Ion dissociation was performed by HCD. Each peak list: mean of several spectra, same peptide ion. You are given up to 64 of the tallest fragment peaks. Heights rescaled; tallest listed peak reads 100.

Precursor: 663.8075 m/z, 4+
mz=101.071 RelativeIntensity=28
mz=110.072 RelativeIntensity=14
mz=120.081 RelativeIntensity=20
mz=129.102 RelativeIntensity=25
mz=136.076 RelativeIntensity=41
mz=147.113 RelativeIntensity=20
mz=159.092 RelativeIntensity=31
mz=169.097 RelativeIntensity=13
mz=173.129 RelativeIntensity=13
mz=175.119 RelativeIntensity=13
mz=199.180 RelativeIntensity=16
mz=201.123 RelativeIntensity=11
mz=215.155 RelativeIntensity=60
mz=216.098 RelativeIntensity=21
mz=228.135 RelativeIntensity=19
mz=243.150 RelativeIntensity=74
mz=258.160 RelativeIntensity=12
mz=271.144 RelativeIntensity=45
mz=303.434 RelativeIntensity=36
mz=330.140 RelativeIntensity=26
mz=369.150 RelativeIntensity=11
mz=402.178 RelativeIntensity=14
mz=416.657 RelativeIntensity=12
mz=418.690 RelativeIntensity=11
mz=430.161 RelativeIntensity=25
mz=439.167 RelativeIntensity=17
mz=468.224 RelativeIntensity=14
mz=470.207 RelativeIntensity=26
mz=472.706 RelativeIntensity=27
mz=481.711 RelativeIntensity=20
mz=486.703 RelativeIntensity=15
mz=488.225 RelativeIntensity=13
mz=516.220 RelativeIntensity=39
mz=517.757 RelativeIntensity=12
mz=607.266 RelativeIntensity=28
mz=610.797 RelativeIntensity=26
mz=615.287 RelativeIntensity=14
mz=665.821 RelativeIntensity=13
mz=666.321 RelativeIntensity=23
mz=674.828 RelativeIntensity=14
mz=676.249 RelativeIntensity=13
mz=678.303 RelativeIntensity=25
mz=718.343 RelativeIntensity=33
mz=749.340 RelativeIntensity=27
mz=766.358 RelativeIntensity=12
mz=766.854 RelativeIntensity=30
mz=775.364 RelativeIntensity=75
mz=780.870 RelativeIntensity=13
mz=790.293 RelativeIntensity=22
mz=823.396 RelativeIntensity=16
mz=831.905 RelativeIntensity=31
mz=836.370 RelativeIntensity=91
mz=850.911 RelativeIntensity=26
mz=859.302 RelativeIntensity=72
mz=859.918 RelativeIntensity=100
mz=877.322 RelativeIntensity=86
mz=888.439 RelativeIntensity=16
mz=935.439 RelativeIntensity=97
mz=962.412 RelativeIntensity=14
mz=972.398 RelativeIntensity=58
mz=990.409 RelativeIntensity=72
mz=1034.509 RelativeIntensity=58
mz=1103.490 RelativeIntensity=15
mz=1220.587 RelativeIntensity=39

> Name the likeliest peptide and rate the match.
SGSHFC[+57.0215]GGSLINSQWVVSAAHC[+57.0215]YK
Est. probability: 0.99

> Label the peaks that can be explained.
101.071 Q immonium; 110.072 H immonium; 120.081 F immonium; 129.102 y(1)-H2O; 136.076 Y immonium; 147.113 y(1); 159.092 W immonium; 173.129 internal SL-CO; 201.123 internal SL; 216.098 internal SQ; 228.135 internal IN; 330.140 internal NSQ; 369.150 b(4); 402.178 internal SQW; 418.690 y(7)(2+); 430.161 b(9)-H2O(2+); 439.167 b(9)(2+); 468.224 y(8)(2+); 470.207 y(3); 486.703 b(10)-H2O(2+); 488.225 a(5); 516.220 b(5); 517.757 y(9)(2+); 607.266 y(4); 610.797 y(10)(2+); 665.821 y(11)-H2O(2+); 674.828 y(11)(2+); 676.249 b(6); 678.303 y(5); 718.343 y(12)(2+); 749.340 y(6); 766.358 y(13)-H2O(2+); 766.854 y(13)-NH3(2+); 775.364 y(13)(2+); 790.293 b(8); 823.396 y(14)-NH3(2+); 831.905 y(14)(2+); 836.370 y(7); 877.322 b(9); 935.439 y(8); 962.412 a(10); 972.398 b(10)-H2O; 990.409 b(10); 1034.509 y(9); 1103.490 b(11); 1220.587 y(10)

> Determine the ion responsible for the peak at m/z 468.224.
The identity of the m/z 468.224 peak is y(8)(2+): the last 8 residues (VSAAHCYK), charge 2+.